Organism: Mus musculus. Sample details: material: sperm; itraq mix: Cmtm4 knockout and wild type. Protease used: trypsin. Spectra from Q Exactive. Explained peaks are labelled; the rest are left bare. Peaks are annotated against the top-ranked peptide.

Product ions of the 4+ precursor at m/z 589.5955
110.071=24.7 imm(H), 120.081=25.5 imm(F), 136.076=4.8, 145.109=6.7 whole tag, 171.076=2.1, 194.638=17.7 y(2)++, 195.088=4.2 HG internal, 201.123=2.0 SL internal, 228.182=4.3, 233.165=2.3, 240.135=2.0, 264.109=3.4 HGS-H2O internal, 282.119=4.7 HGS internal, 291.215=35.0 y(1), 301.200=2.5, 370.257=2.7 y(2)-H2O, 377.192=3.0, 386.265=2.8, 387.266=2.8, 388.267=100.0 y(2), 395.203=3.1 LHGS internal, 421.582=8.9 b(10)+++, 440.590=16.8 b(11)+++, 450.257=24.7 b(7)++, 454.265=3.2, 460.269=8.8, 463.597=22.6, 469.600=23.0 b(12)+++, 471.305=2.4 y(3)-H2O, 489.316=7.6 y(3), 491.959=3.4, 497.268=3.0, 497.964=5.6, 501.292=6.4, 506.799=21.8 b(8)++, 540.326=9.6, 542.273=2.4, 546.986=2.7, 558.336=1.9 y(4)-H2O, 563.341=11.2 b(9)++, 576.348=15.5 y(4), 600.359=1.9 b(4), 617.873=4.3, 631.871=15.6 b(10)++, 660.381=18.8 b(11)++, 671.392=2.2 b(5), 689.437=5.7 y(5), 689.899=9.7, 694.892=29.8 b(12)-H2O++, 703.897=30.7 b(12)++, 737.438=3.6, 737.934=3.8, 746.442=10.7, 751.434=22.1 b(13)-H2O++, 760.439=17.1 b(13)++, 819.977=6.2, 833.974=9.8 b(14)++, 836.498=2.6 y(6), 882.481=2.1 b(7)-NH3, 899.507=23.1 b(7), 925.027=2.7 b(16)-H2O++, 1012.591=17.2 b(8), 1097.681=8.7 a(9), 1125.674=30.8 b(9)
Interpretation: [iTRAQ4plex]-LRGEALDLLHGSLFLSTPK[iTRAQ4plex] (99%)
Chemical formula: C102[13C]6H179N27[15N]2O29
Calculated monoisotopic mass: 2354.3566 Da
Mass error: -1.6 ppm
Share of listed intensity explained: 82%
Bonds covered: 14 of 18
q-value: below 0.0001
Protein match: L-lactate dehydrogenase C chain (Ldhc, P00342)
Position in protein: 58-76
Observed mass: 2354.353 Da